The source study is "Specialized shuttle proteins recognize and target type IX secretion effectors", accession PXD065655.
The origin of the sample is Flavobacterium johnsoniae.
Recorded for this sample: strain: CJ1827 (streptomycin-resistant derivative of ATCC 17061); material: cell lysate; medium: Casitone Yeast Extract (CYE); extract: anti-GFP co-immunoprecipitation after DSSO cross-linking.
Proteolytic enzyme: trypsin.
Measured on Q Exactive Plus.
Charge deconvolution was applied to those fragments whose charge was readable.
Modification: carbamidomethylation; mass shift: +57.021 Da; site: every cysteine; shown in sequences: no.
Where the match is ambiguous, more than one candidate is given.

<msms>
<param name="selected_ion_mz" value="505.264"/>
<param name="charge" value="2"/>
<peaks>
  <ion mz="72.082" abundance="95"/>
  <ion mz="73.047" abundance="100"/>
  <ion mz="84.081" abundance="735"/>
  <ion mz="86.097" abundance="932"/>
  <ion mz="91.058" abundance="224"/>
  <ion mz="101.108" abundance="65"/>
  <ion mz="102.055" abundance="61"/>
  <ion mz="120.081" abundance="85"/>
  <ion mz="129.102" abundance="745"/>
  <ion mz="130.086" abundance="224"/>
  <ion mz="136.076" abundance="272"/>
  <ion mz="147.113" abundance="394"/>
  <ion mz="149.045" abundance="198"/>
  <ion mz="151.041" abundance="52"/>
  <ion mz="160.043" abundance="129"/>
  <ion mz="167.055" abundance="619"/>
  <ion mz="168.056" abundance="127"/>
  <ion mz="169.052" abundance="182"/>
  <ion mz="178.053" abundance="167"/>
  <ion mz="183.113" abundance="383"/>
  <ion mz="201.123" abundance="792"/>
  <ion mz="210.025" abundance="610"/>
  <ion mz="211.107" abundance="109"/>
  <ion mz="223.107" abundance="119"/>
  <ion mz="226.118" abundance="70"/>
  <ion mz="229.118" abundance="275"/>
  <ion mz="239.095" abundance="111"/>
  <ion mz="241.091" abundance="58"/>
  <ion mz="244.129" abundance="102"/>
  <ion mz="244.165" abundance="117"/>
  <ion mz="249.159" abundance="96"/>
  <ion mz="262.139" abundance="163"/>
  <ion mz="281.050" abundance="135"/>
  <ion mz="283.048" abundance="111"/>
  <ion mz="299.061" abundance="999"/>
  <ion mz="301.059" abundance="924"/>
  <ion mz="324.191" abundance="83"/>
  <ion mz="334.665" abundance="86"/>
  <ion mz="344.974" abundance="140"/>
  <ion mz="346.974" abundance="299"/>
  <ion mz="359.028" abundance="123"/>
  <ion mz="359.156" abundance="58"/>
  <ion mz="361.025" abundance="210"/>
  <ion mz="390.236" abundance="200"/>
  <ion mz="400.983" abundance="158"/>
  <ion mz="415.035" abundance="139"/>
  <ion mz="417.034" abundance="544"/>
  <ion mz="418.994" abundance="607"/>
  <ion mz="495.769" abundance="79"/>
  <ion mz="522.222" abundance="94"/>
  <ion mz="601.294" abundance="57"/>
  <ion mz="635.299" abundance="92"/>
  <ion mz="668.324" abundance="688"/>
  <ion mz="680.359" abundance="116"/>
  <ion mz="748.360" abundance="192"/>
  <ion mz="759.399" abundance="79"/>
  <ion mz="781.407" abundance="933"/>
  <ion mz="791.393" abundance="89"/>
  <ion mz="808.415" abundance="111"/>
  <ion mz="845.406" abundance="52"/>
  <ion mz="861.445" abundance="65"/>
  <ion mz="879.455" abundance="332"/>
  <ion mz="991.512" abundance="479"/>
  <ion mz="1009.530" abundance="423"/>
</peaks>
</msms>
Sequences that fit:
* EVLYDKDK: 0.99
Mods: none
Chemical formula: C45H72N10O16
Bonds covered: 5 of 7
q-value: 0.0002
Neutral mass: 1008.513 Da
Peak assignments: 72.082 = immonium V, 84.081 = immonium K-17, 86.097 = immonium L/I, 101.108 = immonium K, 102.055 = a1, 129.102 = y1-18, 130.086 = y1-17, 136.076 = immonium Y, 147.113 = y1, 201.123 = a2, 211.107 = b2-18, 229.118 = b2, 244.129 = y2-18, 262.139 = y2, 324.191 = b3-18, 334.665 = y5(2+), 359.156 = internal DKD, 390.236 = y3, 522.222 = internal YDKD, 668.324 = y5, 781.407 = y6, 845.406 = b7-18